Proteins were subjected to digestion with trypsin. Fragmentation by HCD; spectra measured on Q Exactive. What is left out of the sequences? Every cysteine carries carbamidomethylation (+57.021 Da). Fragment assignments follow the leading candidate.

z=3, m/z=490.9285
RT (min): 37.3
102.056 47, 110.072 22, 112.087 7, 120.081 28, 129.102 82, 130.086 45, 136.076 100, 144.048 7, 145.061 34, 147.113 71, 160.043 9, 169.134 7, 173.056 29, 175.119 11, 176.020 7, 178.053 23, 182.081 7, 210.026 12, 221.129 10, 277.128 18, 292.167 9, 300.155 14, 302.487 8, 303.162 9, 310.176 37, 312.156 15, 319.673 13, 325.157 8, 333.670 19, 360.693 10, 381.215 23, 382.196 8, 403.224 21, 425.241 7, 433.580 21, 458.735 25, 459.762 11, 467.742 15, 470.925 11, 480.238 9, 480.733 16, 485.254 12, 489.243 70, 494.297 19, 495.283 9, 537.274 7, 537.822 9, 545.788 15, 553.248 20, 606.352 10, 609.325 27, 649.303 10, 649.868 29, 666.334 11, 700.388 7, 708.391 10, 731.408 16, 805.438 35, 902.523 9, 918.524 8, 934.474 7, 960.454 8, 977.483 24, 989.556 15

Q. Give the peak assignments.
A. y1 (147.11); y2 (310.18); y3 (381.22); y4 (494.30); y5 (609.33); y6 (708.39); y7 (805.44); y7++ (403.22); y8 (918.52); y8++ (459.76); y9++ (537.82); y10++ (606.35); y11++ (649.87); y11+++ (433.58); b1 (173.06); b4 (553.25); b4++ (277.13); b5 (666.33); b5++ (333.67); b6++ (382.20); b8 (977.48); b8++ (489.24); b9++ (545.79); y1-H2O (129.10); y1-NH3 (130.09); y2-H2O (292.17); b5-NH3 (649.30); b5-NH3++ (325.16); b8-NH3 (960.45); b8-H2O++ (480.24); b8-NH3++ (480.73); b9-NH3++ (537.27); a1 (145.06); precursor-NH3+++ (485.25); internal-DIA (300.16); internal-PVD (312.16); internal-LPVD (425.24); imm E (102.06); imm H (110.07); imm R-NH3 (112.09); imm Y (136.08)

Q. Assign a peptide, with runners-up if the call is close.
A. (carb)-ESHRLPVDIAYK (90%)